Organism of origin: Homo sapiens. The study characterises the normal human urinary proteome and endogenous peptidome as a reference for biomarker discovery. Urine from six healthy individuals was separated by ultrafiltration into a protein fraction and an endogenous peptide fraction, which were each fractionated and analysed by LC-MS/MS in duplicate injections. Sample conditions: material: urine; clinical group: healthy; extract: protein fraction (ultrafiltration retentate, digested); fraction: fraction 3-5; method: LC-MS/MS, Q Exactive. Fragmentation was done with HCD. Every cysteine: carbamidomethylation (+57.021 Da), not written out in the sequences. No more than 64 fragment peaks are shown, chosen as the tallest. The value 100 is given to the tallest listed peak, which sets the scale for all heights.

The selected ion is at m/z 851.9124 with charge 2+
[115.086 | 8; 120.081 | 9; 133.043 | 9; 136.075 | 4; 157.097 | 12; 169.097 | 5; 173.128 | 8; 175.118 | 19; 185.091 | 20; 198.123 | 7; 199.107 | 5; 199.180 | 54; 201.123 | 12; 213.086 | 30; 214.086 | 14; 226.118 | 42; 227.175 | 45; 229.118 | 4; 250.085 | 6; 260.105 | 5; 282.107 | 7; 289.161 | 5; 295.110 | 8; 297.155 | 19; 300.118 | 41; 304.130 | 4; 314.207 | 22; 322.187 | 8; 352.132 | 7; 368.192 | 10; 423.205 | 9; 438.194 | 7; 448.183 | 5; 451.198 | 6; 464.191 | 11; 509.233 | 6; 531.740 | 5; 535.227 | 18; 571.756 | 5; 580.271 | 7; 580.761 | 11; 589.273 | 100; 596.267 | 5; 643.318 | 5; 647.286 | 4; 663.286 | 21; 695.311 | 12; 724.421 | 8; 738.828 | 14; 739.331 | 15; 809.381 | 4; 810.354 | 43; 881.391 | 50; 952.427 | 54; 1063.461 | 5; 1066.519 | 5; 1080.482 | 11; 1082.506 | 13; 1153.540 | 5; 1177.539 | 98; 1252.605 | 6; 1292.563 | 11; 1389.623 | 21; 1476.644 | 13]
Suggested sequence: LISPDPQAAFQACER
Match probability: 0.99
PTMs: only the fixed ones; Elemental formula: C73H115N21O24S; Protein: Collagen alpha-3(V) chain (COL5A3, P25940); Location: 205-219; Organism: Homo sapiens; Neutral mass: 1701.810 Da
Identified fragments: immonium F 120.081, immonium C(cam) 133.043, SP-CO internal 157.097, IS-CO internal 173.128, y1 175.118, SP internal 185.091, PQ-CO internal 198.123, a2 199.180, IS internal 201.123, PD internal 213.086, PQ internal 226.118, b2 227.175, SPD-H2O internal 282.107, PQA internal 297.155, SPD internal 300.118, b3 314.207, PQAA internal 368.192, PDPQ internal 438.194, y3 464.191, PDPQA internal 509.233, y9-H2O 2+ 531.740, y4 535.227, y10-H2O 2+ 580.271, y10-NH3 2+ 580.761, y10 2+ 589.273, PQAAFQ internal 643.318, y5 663.286, y12 2+ 695.311, y13 2+ 738.828, y13 2+ isotope 739.331, y6 810.354, y7 881.391, y8 952.427, y9-NH3 1063.461, y9 1080.482, y10 1177.539, y11 1292.563, y12 1389.623, y13 1476.644